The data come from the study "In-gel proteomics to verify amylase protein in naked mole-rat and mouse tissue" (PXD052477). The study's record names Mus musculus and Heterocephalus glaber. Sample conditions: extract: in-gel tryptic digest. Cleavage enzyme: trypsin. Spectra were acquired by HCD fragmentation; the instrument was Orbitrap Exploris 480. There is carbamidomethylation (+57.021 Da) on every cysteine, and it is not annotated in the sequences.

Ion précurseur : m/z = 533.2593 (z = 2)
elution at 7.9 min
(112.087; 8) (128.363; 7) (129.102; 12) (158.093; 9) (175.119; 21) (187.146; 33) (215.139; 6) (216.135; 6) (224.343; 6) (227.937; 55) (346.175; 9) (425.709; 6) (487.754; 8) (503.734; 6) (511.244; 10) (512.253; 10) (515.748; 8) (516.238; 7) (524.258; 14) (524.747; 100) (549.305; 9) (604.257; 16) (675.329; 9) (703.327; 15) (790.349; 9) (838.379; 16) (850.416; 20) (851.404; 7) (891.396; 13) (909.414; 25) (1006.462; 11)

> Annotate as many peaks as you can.
immonium R-NH3: 112.087
y1-NH3: 158.093
y1: 175.119
y3-NH3: 346.175
prec-H2O++: 524.258
prec-NH3++: 524.747
y5: 549.305
b5: 604.257
a6: 675.329
b6: 703.327
b7: 790.349
y7: 838.379
b8: 891.396
y8: 909.414

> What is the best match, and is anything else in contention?
RACESVSTR
Assignment confidence: 99%

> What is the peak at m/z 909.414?
The ion observed at m/z 909.414 is y8. It represents the last 8 residues (ACESVSTR), charge 1+.